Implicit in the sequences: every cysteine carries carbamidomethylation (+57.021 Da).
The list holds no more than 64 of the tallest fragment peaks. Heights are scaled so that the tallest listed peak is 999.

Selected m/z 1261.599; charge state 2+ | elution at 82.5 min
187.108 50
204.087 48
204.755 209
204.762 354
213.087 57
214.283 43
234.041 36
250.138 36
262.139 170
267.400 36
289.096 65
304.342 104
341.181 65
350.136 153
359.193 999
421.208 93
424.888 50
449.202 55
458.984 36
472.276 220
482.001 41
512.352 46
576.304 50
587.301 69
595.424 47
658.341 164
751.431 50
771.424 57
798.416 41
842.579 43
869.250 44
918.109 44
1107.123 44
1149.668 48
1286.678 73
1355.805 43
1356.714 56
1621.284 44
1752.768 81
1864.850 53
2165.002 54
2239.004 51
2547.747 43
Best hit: FSDVQCQTAEATHYLIADIPDK (prob. 0.90)
Modified residues: only the fixed ones
Calculated monoisotopic mass: 2521.1795 Da
Matched intensity: 55%
Bonds covered: 9 of 21
Stretches of unproven order: F1-D3, Q5-E10, A11-L15, D21-K22
Fragment assignments:
262.139: y(2)
359.193: y(3)
472.276: y(4)
587.301: y(5)
658.341: y(6)
771.424: y(7)
1356.714: y(12)
350.136: b(3)
449.202: b(4)
1864.850: b(16)
341.181: y(3)-H2O
421.208: a(4)
213.087: internal-PD
289.096: internal-QC

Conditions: enzyme=trypsin. Note that the instrument was Q Exactive.